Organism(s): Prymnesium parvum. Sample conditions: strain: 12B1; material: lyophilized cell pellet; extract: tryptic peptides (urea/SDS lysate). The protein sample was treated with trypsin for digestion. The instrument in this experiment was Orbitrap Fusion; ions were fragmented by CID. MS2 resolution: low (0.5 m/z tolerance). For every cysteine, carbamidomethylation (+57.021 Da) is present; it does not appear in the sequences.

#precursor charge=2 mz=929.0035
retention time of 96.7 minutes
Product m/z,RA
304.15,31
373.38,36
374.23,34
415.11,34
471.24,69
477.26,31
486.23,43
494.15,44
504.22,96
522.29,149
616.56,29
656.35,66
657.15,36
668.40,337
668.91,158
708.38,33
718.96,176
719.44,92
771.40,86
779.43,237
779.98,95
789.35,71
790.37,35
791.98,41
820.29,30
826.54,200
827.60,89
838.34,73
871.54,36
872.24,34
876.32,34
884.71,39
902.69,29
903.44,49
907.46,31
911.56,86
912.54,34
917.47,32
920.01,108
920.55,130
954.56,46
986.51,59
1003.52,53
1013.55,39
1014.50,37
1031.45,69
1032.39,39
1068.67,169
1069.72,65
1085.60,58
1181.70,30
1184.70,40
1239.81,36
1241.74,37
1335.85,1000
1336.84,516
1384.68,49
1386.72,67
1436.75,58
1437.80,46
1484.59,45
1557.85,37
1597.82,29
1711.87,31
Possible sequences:
1) AEGYTPGLNQPLSGVLLK (prob. 99%)
Mods: none; Formula: C84H137N21O26; Calculated mass: 1856.0044 Da; Precursor mass error: -6.4 ppm; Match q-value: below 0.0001; From protein: Sodium/calcium exchanger membrane region domain-containing protein (AB1Y20_000070, A0AB34K4D0)
Marked peaks: 373.38 -> y3; 616.56 -> y6; 826.54 -> y8; 954.56 -> y9; 1068.67 -> y10; 1181.70 -> y11; 1335.85 -> y13; 668.40 -> y13^2+; 718.96 -> y14^2+; 522.29 -> b5; 789.35 -> b8; 903.44 -> b9; 1031.45 -> b10; 1241.74 -> b12; 1597.82 -> b16; 504.22 -> b5-H2O; 771.40 -> b8-H2O; 1013.55 -> b10-H2O; 494.15 -> a5; 1003.52 -> a10; 920.01 -> parent-H2O^2+; 790.37 -> b8 13C; 827.60 -> y8 13C; 1032.39 -> b10 13C; 1069.72 -> y10 13C; 1336.84 -> y13 13C